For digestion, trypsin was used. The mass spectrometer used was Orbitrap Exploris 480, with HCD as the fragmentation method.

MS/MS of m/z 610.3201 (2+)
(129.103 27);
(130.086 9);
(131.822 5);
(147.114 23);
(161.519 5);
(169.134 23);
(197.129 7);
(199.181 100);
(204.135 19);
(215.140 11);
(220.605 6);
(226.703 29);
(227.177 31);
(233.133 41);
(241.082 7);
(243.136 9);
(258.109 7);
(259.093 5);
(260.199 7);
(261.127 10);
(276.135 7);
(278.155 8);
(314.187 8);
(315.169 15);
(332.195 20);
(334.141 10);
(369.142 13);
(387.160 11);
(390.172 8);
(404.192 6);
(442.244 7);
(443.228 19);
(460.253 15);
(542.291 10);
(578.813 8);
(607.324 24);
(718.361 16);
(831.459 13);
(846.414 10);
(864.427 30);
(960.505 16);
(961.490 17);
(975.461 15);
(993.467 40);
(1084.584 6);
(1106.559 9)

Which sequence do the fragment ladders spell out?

Precursor: m/z 610.3201; charge: 2+; neutral mass: 1218.626 Da.

With water plus a proton (19.018) as the starting point, the y ladder from the C-terminus reads:
y1 147.114: +128.096 = K
y2 204.135: +57.021 = G
y3 332.195: +128.060 = Q
y4 460.253: +128.058 = Q
y5 607.324: +147.071 = F
y7 864.427: +257.103 = a gap that could be A + W, or C(+57.02) + P, or E + Q
y8 993.467: +129.040 = E
y9 1106.559: +113.092 = L/I
Last y ion to MH+: 113.07 = L/I

These singly charged ions give only part of the sequence: LLE(257.103 Da)FQQGK. Read L as L or I.

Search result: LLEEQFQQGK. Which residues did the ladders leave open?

EQ accounts for the 257.103 gap (calc. 257.101).
The peptide's calculated mass is 1218.624 Da.

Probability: 99%
Fragment assignments:
ion	m/z
a2	199.181
y8	993.467
b2	227.177
y7	864.427
y1-H2O	129.103
y5	607.324
y1	147.114
y3	332.195
y4-NH3	443.228
y2	204.135
y6-NH3	718.361
y4	460.253
y8-H2O	975.461
y3-NH3	315.169
int LE-CO	215.140
y7-H2O	846.414
y9	1106.559
y1-NH3	130.086
int LE	243.136
int EE-H2O	241.082
int QF	276.135
int EQ	258.109
y4-H2O	442.244
int QFQ	404.192
int EE	259.093